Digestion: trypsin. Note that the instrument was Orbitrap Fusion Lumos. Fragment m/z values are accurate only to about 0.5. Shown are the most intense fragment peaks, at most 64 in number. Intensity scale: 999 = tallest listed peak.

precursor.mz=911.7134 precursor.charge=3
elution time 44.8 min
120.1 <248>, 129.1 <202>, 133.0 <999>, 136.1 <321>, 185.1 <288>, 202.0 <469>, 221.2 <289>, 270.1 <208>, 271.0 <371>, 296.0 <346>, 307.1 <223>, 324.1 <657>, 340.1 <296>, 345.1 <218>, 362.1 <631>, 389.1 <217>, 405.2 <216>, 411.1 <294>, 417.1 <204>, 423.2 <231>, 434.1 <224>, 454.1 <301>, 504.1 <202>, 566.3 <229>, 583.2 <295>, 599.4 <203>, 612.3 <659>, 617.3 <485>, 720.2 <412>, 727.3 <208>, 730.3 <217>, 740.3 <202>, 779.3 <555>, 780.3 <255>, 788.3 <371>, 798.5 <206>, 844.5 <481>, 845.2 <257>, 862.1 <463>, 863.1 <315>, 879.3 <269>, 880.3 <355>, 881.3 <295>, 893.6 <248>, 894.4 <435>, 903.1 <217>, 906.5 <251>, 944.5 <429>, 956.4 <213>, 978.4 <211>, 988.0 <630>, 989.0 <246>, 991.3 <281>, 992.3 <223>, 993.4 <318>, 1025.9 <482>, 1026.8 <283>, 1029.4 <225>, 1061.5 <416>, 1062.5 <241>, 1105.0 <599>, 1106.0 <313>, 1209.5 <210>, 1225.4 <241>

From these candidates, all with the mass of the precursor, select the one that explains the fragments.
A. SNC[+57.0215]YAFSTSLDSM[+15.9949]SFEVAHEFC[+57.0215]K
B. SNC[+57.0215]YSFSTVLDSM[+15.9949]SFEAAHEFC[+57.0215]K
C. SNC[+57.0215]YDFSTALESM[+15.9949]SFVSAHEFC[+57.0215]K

B fits best. Matches among the b and y ions: 7 for A, 17 for B and 9 for C.

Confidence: 99%
What each peak is: 120.1 (immonium F), 129.1 (y1-18), 136.1 (immonium Y), 202.0 (b2), 307.1 (y2), 345.1 (b3-17), 362.1 (b3), 454.1 (y3), 583.2 (y4), 612.3 (b5), 720.2 (y5), 730.3 (y12^2+), 798.5 (b14^2+), 844.5 (y14^2+), 893.6 (y15^2+), 944.5 (y16^2+), 988.0 (y17^2+), 991.3 (y8), 992.3 (y8 M+1), 1029.4 (b9-17), 1061.5 (y18^2+), 1105.0 (y19^2+), 1225.4 (y10)